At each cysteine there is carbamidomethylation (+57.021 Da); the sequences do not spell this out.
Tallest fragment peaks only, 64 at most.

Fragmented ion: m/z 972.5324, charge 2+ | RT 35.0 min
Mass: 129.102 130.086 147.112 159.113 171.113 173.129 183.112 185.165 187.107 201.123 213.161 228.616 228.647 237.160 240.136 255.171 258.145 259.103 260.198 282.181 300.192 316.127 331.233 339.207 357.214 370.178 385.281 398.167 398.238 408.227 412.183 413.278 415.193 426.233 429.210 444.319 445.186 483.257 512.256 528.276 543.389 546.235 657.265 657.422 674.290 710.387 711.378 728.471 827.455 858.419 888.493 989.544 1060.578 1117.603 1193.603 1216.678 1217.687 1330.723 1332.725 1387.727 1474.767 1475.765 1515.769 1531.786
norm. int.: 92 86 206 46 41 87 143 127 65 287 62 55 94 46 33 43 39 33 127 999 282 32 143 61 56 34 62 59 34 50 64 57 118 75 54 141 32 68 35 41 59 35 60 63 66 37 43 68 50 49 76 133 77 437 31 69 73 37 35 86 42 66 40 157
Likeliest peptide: ISVIGSGNVGATCANVLALK [99%]
Elemental formula: C83H146N24O27S | Calculated mass: 1943.0510 Da | Precursor mass error: -0.4 ppm | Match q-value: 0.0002 | Observed mass: 1943.050 Da | Stretches of unproven order: I1-S2
Marked peaks: y1 at 147.11 | y2 at 260.20 | y3 at 331.23 | y4 at 444.32 | y5 at 543.39 | y6 at 657.42 | y7 at 728.47 | y8 at 888.49 | y9 at 989.54 | y10 at 1060.58 | y11 at 1117.60 | y12 at 1216.68 | y13 at 1330.72 | y14 at 1387.73 | y15 at 1474.77 | y16 at 1531.79 | b2 at 201.12 | b3 at 300.19 | b4 at 413.28 | b9 at 827.46 | y1-18 at 129.10 | y1-17 at 130.09 | b2-18 at 183.11 | b3-18 at 282.18 | b8-18 at 710.39 | b8-17 at 711.38 | a2 at 173.13 | a4 at 385.28 | int(SV-28) at 159.11 | int(IG) at 171.11 | int(VI-28) at 185.17 | int(SV) at 187.11 | int(VI) at 213.16 | int(IGS-18) at 240.14 | int(IGS) at 258.15 | int(SGN) at 259.10 | int(GSGN) at 316.13 | int(SVIG) at 357.21 | int(ANVL) at 398.24 | int(CANV) at 445.19 | y12 isotope at 1217.69 | y15 isotope at 1475.77

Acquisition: Digestion protease: trypsin. MS2 spectra: HCD, acquired on Q Exactive HF.